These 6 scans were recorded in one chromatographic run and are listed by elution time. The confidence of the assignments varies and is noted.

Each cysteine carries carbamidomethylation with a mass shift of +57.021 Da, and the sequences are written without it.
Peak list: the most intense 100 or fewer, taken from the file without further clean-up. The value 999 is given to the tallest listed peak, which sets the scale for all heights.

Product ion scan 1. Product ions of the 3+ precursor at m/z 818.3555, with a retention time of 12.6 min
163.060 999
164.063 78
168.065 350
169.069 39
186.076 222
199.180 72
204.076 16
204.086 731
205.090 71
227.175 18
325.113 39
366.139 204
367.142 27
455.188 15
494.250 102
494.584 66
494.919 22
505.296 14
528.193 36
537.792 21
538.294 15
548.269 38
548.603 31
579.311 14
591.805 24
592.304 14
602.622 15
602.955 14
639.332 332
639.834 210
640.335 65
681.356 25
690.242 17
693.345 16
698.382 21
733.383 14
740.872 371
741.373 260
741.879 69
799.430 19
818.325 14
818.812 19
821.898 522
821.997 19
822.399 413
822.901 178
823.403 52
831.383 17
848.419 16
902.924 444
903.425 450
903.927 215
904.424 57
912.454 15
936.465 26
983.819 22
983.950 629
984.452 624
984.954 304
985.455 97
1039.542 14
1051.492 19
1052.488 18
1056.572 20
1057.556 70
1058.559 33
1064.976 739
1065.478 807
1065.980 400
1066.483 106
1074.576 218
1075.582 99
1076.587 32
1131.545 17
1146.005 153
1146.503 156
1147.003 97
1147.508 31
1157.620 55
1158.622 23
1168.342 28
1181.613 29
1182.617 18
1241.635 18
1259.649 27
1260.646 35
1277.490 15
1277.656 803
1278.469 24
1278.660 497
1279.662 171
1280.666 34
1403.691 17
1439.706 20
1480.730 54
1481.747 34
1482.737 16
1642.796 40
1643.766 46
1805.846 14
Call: LIDNN[+1378.4757]KTEK [probable]
PTMs: an N-glycan of composition HexNAc2Hex6 on N5
Monoisotopic mass: 2452.0474 Da
Marked peaks: 1277.656 = Y1; 204.086 = ox HexNAc; 983.950 = Y5^2+; 984.452 = Y5^2+ isotope; 821.898 = Y3^2+; 1278.660 = Y1 isotope; 903.425 = Y4^2+ isotope; 902.924 = Y4^2+; 822.399 = Y3^2+ isotope; 740.872 = Y2^2+; 168.065 = ox HexNAc-2H2O; 639.332 = Y1^2+; 984.954 = Y5^2+ 2nd isotope; 741.373 = Y2^2+ isotope; 186.076 = ox HexNAc-H2O; 1074.576 = Y0; 903.927 = Y4^2+ 2nd isotope; 639.834 = Y1^2+ isotope; 366.139 = ox HexHexNAc; 822.901 = Y3^2+ 2nd isotope; 1279.662 = Y1 2nd isotope; 494.250 = Y2^3+; 1075.582 = Y0 isotope; 985.455 = Y5^2+ 3rd isotope; 199.180 = a2; 205.090 = ox HexNAc isotope; 741.879 = Y2^2+ 2nd isotope; 494.584 = Y2^3+ isotope; 640.335 = Y1^2+ 2nd isotope; 904.424 = Y4^2+ 3rd isotope; 1480.730 = Y2; 823.403 = Y3^2+ 3rd isotope; 1642.796 = Y3; 169.069 = ox HexNAc-2H2O isotope; 548.269 = Y3^3+; 528.193 = ox Hex2HexNAc; 1280.666 = Y1 3rd isotope; 1076.587 = Y0 2nd isotope; 548.603 = Y3^3+ isotope; 367.142 = ox HexHexNAc isotope; 681.356 = b6-NH3; 494.919 = Y2^3+ 2nd isotope; 537.792 = Y0^2+; 698.382 = b6; 799.430 = b7; 227.175 = b2; 831.383 = y7-NH3; 538.294 = Y0^2+ isotope; 733.383 = y6; 505.296 = y4

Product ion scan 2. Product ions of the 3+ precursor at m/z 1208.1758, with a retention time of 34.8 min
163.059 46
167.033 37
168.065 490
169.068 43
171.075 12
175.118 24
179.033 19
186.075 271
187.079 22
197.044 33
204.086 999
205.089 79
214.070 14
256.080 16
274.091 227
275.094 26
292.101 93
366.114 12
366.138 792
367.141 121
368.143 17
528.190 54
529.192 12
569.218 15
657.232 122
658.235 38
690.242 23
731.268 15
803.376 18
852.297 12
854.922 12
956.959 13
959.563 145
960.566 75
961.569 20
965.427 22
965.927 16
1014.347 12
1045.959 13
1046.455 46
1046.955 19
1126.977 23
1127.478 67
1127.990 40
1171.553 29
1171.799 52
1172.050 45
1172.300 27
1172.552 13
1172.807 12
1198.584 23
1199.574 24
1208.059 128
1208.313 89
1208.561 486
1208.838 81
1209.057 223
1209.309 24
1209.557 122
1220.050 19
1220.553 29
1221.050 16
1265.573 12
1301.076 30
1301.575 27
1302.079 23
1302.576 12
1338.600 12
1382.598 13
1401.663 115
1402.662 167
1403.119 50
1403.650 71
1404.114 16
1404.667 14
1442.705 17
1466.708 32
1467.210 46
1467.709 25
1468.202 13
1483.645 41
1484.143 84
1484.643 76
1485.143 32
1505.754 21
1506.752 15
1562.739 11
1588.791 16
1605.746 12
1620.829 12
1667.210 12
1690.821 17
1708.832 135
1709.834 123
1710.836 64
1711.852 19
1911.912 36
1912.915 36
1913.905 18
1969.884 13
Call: EN[+2116.7564]TSDPSLVIAFGR [probable]
PTMs: an N-glycan of composition HexNAc5Hex5NeuAc1 on N2
Monoisotopic mass: 3621.5086 Da
Marked peaks: 204.086 = ox HexNAc; 366.138 = ox HexHexNAc; 168.065 = ox HexNAc-2H2O; 186.075 = ox HexNAc-H2O; 274.091 = ox NeuAc-H2O; 959.563 = y9; 1708.832 = Y1; 1709.834 = Y1 isotope; 657.232 = ox HexHexNAcNeuAc; 367.141 = ox HexHexNAc isotope; 292.101 = ox NeuAc; 205.089 = ox HexNAc isotope; 960.566 = y9 isotope; 1710.836 = Y1 2nd isotope; 528.190 = ox Hex2HexNAc; 169.068 = ox HexNAc-2H2O isotope; 658.235 = ox HexHexNAcNeuAc isotope; 1911.912 = Y2; 1912.915 = Y2 isotope; 275.094 = ox NeuAc-H2O isotope; 175.118 = y1; 187.079 = ox HexNAc-H2O isotope; 1505.754 = Y0; 961.569 = y9 2nd isotope; 1711.852 = Y1 3rd isotope; 1913.905 = Y2 2nd isotope; 368.143 = ox HexHexNAc 2nd isotope; 1506.752 = Y0 isotope; 854.922 = Y1^2+; 529.192 = ox Hex2HexNAc isotope

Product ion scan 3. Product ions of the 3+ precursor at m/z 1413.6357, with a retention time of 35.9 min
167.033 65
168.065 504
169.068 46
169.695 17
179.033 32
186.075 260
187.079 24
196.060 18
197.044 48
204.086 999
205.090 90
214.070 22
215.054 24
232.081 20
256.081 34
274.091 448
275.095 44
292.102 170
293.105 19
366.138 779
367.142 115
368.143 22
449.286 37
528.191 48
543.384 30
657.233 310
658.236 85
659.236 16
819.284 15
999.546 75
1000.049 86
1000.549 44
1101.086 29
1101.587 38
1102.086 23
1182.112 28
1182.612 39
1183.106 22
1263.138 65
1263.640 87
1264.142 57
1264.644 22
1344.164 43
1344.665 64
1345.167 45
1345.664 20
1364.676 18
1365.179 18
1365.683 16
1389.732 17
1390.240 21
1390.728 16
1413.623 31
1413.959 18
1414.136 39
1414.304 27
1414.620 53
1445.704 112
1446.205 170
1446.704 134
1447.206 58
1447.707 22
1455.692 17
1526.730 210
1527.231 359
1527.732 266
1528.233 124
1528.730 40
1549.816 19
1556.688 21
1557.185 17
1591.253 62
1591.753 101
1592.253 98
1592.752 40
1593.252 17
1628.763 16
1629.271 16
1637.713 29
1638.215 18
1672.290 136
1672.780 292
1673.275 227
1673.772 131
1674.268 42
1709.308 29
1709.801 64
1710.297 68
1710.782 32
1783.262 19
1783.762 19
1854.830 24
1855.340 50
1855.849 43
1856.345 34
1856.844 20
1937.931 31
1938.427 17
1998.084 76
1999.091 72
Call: VVLHPNYSQVDIGLIK carrying about 2442 Da of N-glycan of unsettled composition, taking the precursor as the M+2 isotope peak [probable]
Marked peaks: 204.086 = ox HexNAc; 366.138 = ox HexHexNAc; 168.065 = ox HexNAc-2H2O; 186.075 = ox HexNAc-H2O; 367.142 = ox HexHexNAc isotope; 205.090 = ox HexNAc isotope; 1263.640 = Y4^2+ isotope; 1000.049 = Y1^2+ isotope; 1998.084 = Y1; 999.546 = Y1^2+; 1999.091 = Y1 isotope; 1263.138 = Y4^2+; 1344.665 = Y5^2+ isotope; 1264.142 = Y4^2+ 2nd isotope; 528.191 = ox Hex2HexNAc; 169.068 = ox HexNAc-2H2O isotope; 1345.167 = Y5^2+ 2nd isotope; 1000.549 = Y1^2+ 2nd isotope; 1344.164 = Y5^2+; 1182.612 = Y3^2+ isotope; 1101.587 = Y2^2+ isotope; 449.286 = b4; 543.384 = y5; 1101.086 = Y2^2+; 1182.112 = Y3^2+; 187.079 = ox HexNAc-H2O isotope; 1102.086 = Y2^2+ 2nd isotope; 368.143 = ox HexHexNAc 2nd isotope; 1183.106 = Y3^2+ 2nd isotope; 1264.644 = Y4^2+ 3rd isotope; 1345.664 = Y5^2+ 3rd isotope

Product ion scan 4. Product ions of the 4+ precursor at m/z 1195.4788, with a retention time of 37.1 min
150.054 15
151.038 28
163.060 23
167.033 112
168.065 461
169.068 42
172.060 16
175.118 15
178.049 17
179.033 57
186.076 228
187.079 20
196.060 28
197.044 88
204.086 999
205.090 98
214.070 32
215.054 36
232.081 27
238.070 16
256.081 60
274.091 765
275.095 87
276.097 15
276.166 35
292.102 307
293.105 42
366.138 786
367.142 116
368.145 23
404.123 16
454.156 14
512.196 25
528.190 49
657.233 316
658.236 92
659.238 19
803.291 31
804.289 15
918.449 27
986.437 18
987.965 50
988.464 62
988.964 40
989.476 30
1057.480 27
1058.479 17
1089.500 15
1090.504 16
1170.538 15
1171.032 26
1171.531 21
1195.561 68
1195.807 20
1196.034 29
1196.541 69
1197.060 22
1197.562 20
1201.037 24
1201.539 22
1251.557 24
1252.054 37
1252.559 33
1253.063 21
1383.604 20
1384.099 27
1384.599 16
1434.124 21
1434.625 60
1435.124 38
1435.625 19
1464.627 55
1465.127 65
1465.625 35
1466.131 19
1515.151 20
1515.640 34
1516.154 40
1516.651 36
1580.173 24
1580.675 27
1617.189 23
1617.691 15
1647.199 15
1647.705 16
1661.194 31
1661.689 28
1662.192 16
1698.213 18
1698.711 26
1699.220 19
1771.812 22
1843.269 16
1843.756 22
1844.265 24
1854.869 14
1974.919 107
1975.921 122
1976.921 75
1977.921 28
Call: VCQDCPLLAPLN[+3007.0580]DTR [probable]
PTMs: an N-glycan of composition HexNAc5Hex6Fuc1NeuAc3 on N12
Monoisotopic mass: 4777.8973 Da
Marked peaks: 204.086 = ox HexNAc; 366.138 = ox HexHexNAc; 274.091 = ox NeuAc-H2O; 168.065 = ox HexNAc-2H2O; 657.233 = ox HexHexNAcNeuAc; 292.102 = ox NeuAc; 186.076 = ox HexNAc-H2O; 1975.921 = Y1 isotope; 367.142 = ox HexHexNAc isotope; 1974.919 = Y1; 205.090 = ox HexNAc isotope; 658.236 = ox HexHexNAcNeuAc isotope; 275.095 = ox NeuAc-H2O isotope; 1976.921 = Y1 2nd isotope; 988.464 = Y1^2+ isotope; 987.965 = Y1^2+; 528.190 = ox Hex2HexNAc; 293.105 = ox NeuAc isotope; 169.068 = ox HexNAc-2H2O isotope; 988.964 = Y1^2+ 2nd isotope; 1252.054 = Y4^2+ isotope; 276.166 = y2; 1252.559 = Y4^2+ 2nd isotope; 1977.921 = Y1 3rd isotope; 1057.480 = b9; 1171.032 = Y3^2+ isotope; 512.196 = ox HexHexNAcFuc; 1251.557 = Y4^2+; 368.145 = ox HexHexNAc 2nd isotope; 1771.812 = Y0; 1171.531 = Y3^2+ 2nd isotope; 1253.063 = Y4^2+ 3rd isotope; 187.079 = ox HexNAc-H2O isotope; 659.238 = ox HexHexNAcNeuAc 2nd isotope; 986.437 = b8; 1058.479 = b9 isotope; 404.123 = CQD internal; 1089.500 = Y2^2+; 1170.538 = Y3^2+; 175.118 = y1; 276.097 = ox NeuAc-H2O 2nd isotope

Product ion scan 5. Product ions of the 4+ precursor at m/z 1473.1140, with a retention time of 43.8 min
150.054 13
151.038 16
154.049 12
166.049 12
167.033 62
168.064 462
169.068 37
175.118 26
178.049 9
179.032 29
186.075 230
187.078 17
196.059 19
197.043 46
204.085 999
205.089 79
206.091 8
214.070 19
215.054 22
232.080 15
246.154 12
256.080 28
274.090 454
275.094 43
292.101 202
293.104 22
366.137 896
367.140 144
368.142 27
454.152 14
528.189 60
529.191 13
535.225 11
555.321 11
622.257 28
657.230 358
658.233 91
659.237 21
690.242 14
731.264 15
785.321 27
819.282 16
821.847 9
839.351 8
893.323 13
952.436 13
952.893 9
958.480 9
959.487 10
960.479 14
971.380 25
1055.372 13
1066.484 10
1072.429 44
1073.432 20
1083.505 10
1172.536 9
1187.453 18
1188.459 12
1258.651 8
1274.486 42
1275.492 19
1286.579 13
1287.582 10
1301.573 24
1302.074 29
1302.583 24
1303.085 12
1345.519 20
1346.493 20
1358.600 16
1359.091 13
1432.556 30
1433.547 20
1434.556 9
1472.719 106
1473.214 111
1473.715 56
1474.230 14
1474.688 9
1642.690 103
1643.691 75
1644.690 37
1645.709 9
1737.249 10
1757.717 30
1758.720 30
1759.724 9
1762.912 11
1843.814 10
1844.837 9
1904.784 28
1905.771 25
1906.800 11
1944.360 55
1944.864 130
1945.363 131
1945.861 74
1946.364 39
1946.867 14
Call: not identified

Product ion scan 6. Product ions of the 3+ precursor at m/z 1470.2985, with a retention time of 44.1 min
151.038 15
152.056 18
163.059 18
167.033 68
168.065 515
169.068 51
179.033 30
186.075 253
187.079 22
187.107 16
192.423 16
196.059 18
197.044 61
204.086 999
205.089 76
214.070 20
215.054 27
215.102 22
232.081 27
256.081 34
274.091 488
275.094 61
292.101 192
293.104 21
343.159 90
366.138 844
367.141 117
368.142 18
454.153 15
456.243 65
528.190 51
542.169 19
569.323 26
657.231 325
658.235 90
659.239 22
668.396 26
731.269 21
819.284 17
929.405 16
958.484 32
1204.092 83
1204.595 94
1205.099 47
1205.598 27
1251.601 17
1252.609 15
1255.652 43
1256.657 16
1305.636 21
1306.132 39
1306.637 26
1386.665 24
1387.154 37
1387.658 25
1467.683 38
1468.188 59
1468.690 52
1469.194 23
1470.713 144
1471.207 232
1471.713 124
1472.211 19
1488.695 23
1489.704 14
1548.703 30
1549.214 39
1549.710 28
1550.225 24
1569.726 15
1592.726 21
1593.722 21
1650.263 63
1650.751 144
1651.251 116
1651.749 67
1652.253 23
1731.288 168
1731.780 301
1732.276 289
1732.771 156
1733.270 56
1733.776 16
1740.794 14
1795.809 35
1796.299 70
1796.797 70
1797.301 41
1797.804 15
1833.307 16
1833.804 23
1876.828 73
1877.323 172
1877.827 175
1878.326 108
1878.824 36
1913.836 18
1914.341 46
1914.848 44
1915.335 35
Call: DVQIIVFPEDGIHGFN[+2204.7724]FTR [probable]
PTMs: an N-glycan of composition HexNAc4Hex5NeuAc2 on N16
Monoisotopic mass: 4407.8786 Da
Marked peaks: 204.086 = ox HexNAc; 366.138 = ox HexHexNAc; 168.065 = ox HexNAc-2H2O; 274.091 = ox NeuAc-H2O; 657.231 = ox HexHexNAcNeuAc; 186.075 = ox HexNAc-H2O; 292.101 = ox NeuAc; 367.141 = ox HexHexNAc isotope; 1204.595 = Y1^2+ isotope; 658.235 = ox HexHexNAcNeuAc isotope; 343.159 = b3; 1204.092 = Y1^2+; 205.089 = ox HexNAc isotope; 456.243 = b4; 275.094 = ox NeuAc-H2O isotope; 1468.188 = Y4^2+ isotope; 1468.690 = Y4^2+ 2nd isotope; 169.068 = ox HexNAc-2H2O isotope; 528.190 = ox Hex2HexNAc; 1205.099 = Y1^2+ 2nd isotope; 1306.132 = Y2^2+ isotope; 1549.214 = Y5^2+ isotope; 1467.683 = Y4^2+; 1548.703 = Y5^2+; 1549.710 = Y5^2+ 2nd isotope; 1205.598 = Y1^2+ 3rd isotope; 569.323 = b5; 668.396 = b6; 1306.637 = Y2^2+ 2nd isotope; 1386.665 = Y3^2+; 1469.194 = Y4^2+ 3rd isotope; 187.079 = ox HexNAc-H2O isotope; 659.239 = ox HexHexNAcNeuAc 2nd isotope; 215.102 = b2; 1305.636 = Y2^2+; 293.104 = ox NeuAc isotope; 368.142 = ox HexHexNAc 2nd isotope; 187.107 = a2

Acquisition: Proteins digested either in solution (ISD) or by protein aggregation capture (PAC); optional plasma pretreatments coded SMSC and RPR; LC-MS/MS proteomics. Cleavage enzyme: trypsin. Acquired with HCD fragmentation.